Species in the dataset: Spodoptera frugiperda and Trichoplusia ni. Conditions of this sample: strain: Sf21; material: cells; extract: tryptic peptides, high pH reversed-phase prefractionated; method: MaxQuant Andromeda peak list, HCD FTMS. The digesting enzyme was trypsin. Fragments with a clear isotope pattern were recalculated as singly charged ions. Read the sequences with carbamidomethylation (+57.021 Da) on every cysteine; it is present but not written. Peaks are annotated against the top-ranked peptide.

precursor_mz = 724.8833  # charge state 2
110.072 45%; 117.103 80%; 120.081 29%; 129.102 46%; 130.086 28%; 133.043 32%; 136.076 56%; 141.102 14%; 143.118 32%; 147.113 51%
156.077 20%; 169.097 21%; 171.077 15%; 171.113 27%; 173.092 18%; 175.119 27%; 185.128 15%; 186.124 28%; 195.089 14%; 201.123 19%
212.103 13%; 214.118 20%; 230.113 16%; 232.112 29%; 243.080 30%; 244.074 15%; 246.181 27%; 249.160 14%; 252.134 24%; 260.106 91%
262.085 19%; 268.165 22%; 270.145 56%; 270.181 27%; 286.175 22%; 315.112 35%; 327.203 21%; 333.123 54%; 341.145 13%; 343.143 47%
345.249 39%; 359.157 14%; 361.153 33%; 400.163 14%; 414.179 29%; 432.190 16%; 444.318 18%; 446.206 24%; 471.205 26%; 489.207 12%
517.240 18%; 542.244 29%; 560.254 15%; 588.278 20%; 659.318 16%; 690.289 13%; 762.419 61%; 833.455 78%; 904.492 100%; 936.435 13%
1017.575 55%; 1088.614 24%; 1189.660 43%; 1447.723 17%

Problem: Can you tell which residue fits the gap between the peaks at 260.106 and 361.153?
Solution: The gap amounts to 101.047; the matching residue is threonine (T) at residue mass 101.048.

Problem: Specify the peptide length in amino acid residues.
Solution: 14 residues.

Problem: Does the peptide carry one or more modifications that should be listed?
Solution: No modification to report.

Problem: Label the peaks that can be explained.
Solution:
- y1, 147.11
- y2, 246.18
- y3, 345.25
- y4, 444.32
- y7, 762.42
- y8, 833.46
- y9, 904.49
- y10, 1017.58
- y11, 1088.61
- y12, 1189.66
- b2, 260.11
- b3, 361.15
- b4, 432.19
- y1-H2O, 129.10
- y1-NH3, 130.09
- b3-H2O, 343.14
- b4-H2O, 414.18
- a2, 232.11
- internal TAL-H2O, 268.17
- internal TAL, 286.18
- internal CTA-H2O, 315.11
- internal ALAA, 327.20
- internal CTA, 333.12
- internal CTAL, 446.21
- imm(C(cam)), 133.04

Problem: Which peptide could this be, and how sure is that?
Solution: {"VCTALAAGCTVVVK": "99%"}

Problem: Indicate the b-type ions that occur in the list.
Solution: b2, b3 and b4.

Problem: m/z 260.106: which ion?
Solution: Ion: b2. m/z: 260.106. Corresponds to the first 2 residues (VC), charge 1+.

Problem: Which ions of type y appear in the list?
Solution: y1, y2, y3, y4, y7, y8, y9, y10, y11 and y12.